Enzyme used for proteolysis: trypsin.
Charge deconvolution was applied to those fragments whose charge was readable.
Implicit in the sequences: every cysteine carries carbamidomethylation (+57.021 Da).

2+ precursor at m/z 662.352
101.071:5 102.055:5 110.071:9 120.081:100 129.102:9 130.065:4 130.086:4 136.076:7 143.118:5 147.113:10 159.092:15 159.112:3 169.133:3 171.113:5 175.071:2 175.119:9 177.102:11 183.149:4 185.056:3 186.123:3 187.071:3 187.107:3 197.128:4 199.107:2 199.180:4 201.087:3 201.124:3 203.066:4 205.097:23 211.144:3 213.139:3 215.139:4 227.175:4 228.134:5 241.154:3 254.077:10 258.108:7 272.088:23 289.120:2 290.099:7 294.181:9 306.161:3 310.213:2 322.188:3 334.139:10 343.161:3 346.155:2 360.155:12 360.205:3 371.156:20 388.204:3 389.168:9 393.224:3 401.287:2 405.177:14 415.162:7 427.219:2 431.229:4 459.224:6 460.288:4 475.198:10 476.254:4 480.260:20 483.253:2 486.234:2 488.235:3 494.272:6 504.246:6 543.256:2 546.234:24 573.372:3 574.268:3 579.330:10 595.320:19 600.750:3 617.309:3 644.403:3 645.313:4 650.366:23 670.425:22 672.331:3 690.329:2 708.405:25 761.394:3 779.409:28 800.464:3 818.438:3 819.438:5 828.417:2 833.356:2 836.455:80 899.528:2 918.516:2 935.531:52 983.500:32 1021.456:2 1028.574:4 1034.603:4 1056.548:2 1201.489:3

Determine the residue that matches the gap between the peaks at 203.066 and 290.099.
The interval measures 87.033 and matches serine (S), residue mass 87.032.

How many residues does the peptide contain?
It contains 12 residues.

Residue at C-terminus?
R = arginine.

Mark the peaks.
y1 (175.12), y2 (322.19), y3 (393.22), y4 (494.27), y5 (595.32), y6 (708.41), y7 (836.46), y8 (935.53), y9 (1034.60), b2 (203.07), b3 (290.10), b4 (389.17), b5 (488.24), y7-NH3 (819.44), b2-H2O (185.06), b3-H2O (272.09), b4-H2O (371.16), a2 (175.07), SV-CO internal (159.11), SV internal (187.11), LT-H2O internal (197.13), LT internal (215.14), VQ internal (228.13), imm(Q) (101.07), imm(F) (120.08)

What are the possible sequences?
DSSVVQLTTAFR
Assignment confidence: near certain